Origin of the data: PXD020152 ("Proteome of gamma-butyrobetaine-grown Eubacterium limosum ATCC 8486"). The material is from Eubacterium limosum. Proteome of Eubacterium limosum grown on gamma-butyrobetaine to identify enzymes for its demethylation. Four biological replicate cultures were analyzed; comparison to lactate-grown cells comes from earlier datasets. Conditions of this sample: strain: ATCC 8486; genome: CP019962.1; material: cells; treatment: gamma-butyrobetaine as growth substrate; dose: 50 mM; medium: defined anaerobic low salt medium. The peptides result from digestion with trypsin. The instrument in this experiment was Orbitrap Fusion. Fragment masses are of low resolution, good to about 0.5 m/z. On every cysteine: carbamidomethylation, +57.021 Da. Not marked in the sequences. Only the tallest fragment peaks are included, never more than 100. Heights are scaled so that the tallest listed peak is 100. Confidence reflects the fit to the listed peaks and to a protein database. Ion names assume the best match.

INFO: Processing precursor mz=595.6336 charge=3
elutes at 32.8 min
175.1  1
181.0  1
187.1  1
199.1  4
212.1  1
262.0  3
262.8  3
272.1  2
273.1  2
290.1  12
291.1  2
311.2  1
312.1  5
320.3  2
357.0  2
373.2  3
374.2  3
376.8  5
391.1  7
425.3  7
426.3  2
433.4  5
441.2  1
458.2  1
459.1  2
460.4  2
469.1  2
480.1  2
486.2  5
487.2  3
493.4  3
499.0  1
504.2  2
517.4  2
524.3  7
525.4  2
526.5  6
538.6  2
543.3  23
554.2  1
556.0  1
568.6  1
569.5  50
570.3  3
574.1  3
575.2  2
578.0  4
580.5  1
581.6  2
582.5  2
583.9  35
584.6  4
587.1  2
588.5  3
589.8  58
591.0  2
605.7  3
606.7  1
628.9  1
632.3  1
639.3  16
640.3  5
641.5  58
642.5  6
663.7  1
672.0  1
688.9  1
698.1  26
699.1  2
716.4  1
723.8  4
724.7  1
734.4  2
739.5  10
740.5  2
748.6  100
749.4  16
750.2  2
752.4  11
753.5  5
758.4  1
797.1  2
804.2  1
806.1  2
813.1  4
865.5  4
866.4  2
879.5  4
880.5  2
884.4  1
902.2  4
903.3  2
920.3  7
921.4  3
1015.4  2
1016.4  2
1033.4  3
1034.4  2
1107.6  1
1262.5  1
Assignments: a2+ = 262.0, b2-H2O+ = 272.1, b2+ = 290.1, y2+ = 312.1, y5++ = 320.3, b3-H2O+ = 373.2, y6++ = 376.8, b3+ = 391.1, y3+ = 425.3, y3+ isotope = 426.3, y7++ = 433.4, b4-H2O+ = 486.2, y4+ = 524.3, y4+ isotope = 525.4, precursor-H2O+++ = 589.8, y5+ = 639.3, y5+ isotope = 640.3, y11++ = 641.5, y12++ = 698.1, y13-H2O++ = 739.5, y13++ = 748.6, y6+ = 752.4, y6+ isotope = 753.5, y14++ = 813.1, y7+ = 865.5, y7+ isotope = 866.4, b8+ = 920.3, b8+ isotope = 921.4, b9-H2O+ = 1015.4, b9-H2O+ isotope = 1016.4, b9+ = 1033.4, b9+ isotope = 1034.4
Suggested sequence: CETITEGEILDVIHR
Assignment confidence: very strong
Modified residues: only the fixed ones
Error: +0.9 ppm
Share of listed intensity explained: 60%
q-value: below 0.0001
Observed mass: 1783.879 Da
Residues the ladder does not order: T5-E8, H14-R15